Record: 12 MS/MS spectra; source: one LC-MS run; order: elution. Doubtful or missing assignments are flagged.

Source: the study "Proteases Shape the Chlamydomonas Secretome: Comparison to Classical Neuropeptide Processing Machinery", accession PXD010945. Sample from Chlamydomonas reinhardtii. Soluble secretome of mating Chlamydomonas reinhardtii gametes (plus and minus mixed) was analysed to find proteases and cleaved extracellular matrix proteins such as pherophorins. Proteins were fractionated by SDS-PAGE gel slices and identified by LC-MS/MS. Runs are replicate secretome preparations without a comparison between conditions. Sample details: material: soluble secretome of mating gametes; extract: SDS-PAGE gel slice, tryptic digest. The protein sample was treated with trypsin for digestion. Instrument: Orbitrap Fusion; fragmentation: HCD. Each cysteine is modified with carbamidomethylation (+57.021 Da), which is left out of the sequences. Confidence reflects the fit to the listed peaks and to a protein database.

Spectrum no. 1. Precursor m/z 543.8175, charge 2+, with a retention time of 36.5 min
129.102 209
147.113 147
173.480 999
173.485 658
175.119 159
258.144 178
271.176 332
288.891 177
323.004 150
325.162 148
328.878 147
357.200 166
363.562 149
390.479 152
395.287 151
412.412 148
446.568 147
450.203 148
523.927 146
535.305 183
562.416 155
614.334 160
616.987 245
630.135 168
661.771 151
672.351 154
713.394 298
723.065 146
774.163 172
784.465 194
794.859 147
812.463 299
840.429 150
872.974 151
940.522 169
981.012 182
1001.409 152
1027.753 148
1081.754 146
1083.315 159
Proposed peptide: RSVLEQVQK (confidence 0.50)
Peak annotations: y1-H2O 129.102, y1 147.113, y2-NH3 258.144, b6 2+ 357.200, prec-NH3 2+ 535.305, b6 713.394, a7 784.465, b7 812.463, b8 940.522

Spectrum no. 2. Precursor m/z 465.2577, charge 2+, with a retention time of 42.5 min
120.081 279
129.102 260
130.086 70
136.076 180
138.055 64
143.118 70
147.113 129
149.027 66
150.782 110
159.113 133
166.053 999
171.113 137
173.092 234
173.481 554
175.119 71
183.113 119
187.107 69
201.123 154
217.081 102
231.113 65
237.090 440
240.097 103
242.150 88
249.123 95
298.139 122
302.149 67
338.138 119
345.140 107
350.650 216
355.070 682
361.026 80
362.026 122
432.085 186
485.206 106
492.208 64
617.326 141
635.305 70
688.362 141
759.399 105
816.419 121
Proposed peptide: none found

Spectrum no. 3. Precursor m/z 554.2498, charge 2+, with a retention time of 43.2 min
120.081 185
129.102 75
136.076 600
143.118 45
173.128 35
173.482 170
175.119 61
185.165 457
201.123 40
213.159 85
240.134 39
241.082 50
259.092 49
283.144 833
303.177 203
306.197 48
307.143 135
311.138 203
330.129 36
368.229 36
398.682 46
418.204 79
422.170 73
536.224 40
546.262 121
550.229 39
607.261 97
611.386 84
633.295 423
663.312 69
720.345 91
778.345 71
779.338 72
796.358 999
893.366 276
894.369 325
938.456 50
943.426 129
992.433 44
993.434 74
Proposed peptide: unassigned
Part of the spectrum fits: LVDDLQDCK (2+), giving b2 213.159, y2 307.143, y3 422.170, y4 550.229, y5 663.312, y6 778.345, y7 893.366, y8 992.433

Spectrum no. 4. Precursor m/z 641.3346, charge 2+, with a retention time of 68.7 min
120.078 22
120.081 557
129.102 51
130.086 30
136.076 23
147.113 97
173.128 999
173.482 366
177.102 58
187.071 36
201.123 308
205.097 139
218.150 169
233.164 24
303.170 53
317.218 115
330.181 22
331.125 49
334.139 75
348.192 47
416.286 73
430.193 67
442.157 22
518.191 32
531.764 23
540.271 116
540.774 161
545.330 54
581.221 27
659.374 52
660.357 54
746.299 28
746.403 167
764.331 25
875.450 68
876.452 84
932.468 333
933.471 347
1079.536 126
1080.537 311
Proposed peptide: IQEPLGTHGAMK (confidence 0.25)
Peak annotations: y1-H2O 129.102, y1-NH3 130.086, y1 147.113, b8 876.452, b9 933.471
Another precursor seems to contribute: SLFGESNEVVAK (2+), giving b2 201.123, y2 218.150, y3 317.218, b3 348.192, y4 416.286, y5 545.330, y6 659.374, y7 746.403, y8 875.450, y9 932.468, y10 1079.536

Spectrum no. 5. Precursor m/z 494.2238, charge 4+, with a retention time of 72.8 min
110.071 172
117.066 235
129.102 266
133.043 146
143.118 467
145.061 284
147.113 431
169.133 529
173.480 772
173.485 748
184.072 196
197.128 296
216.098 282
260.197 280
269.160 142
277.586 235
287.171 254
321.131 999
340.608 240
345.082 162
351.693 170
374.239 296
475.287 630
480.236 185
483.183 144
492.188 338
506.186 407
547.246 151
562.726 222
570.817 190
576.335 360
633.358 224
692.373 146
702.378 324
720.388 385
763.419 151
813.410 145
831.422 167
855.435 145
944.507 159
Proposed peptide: unknown

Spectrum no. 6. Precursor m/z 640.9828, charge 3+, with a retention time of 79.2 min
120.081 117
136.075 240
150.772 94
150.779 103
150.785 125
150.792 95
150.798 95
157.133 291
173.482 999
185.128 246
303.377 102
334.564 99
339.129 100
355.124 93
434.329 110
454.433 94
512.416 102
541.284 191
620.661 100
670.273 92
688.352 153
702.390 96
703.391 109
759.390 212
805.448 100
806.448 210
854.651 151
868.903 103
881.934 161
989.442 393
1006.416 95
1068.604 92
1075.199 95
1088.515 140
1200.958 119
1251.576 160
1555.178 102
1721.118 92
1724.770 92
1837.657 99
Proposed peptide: unassigned

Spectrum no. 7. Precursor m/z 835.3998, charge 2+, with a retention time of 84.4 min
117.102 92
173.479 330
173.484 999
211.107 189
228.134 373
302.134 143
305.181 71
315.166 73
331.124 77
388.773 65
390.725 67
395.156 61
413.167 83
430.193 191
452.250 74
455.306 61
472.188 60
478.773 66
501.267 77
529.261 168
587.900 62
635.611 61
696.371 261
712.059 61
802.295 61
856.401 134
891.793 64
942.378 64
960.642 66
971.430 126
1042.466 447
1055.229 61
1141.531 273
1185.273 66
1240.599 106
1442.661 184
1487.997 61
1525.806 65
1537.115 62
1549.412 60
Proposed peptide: none found

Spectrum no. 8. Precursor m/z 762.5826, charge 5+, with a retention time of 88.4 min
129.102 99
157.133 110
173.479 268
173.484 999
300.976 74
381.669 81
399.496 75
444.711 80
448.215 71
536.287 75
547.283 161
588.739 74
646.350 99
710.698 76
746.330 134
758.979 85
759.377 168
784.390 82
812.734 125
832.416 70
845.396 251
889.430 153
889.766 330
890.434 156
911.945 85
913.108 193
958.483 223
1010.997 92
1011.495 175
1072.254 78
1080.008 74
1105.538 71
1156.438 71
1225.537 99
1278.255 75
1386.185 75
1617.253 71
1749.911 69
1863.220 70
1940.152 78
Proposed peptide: unidentified

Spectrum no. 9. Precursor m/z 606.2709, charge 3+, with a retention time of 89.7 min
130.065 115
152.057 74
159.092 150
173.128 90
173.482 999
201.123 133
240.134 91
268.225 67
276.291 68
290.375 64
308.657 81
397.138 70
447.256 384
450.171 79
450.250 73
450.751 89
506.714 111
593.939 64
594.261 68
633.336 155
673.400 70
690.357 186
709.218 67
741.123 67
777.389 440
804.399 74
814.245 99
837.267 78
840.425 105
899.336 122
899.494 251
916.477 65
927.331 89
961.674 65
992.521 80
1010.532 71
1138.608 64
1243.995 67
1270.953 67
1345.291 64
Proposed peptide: no reliable match

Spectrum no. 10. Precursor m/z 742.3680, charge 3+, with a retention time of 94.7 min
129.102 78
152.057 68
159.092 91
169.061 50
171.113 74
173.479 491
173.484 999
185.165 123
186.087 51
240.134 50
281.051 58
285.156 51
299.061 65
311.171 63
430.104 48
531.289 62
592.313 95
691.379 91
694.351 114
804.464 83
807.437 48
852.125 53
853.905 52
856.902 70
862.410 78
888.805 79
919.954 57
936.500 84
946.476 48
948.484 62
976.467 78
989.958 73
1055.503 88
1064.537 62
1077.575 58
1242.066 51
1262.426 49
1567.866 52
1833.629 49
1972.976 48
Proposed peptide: no peptide assigned

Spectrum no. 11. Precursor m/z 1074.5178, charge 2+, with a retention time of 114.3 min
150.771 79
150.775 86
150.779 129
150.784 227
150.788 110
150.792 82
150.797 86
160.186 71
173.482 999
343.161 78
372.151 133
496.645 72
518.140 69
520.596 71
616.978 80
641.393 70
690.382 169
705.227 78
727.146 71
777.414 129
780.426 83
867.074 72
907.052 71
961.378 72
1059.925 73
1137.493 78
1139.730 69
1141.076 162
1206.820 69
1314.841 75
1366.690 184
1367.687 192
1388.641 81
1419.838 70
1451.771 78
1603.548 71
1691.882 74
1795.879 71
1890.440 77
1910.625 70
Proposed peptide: not identified

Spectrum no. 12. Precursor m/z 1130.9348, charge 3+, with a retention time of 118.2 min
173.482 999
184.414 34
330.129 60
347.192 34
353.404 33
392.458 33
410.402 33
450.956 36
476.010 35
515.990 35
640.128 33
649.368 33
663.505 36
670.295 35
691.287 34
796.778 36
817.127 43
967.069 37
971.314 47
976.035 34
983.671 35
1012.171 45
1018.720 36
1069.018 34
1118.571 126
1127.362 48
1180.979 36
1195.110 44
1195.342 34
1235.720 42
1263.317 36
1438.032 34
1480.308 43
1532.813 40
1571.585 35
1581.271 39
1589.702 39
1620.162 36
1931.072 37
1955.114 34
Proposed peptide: no reliable match